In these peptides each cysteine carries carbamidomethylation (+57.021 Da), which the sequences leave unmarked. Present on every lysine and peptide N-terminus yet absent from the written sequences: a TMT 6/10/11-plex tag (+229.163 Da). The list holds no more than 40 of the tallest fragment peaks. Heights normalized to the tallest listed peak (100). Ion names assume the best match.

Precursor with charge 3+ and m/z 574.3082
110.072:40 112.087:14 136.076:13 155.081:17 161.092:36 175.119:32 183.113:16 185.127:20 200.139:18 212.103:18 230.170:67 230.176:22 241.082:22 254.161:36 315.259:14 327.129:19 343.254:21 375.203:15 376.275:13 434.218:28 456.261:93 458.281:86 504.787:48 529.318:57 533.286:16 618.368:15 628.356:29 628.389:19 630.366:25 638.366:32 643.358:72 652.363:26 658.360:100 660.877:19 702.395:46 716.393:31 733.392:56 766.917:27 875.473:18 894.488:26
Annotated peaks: y2+ at 161.092, b1+ at 343.254, b2+ at 458.281, b3+ at 529.318, b4+ at 658.360, b6++ at 456.261, b7++ at 504.787, b10++ at 652.363, b11++ at 716.393, b6-NH3+ at 894.488, b10-H2O++ at 643.358, a1+ at 315.259, a4+ at 630.366, internal PR at 254.161, Imm-R-NH3 at 112.087, tag ion at 230.170
Sequence: LDAEPRPPPTQEAA (confident)
PTMs: only the fixed ones | Calculated monoisotopic mass: 1719.8995 Da | Error: +1.9 ppm | Share of listed intensity explained: 57% | Cleavages seen: 9 of 13 | From protein: Phenylalanine--tRNA ligase alpha subunit (FARSA, Q9Y285) | Protein positions: 495-508 | Organism: Homo sapiens | Measured neutral mass: 1719.903 Da

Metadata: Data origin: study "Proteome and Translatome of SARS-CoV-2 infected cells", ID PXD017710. Species sampled: Homo sapiens. Proteolysis was carried out with trypsin. MS/MS on Q Exactive HF, fragmentation by HCD.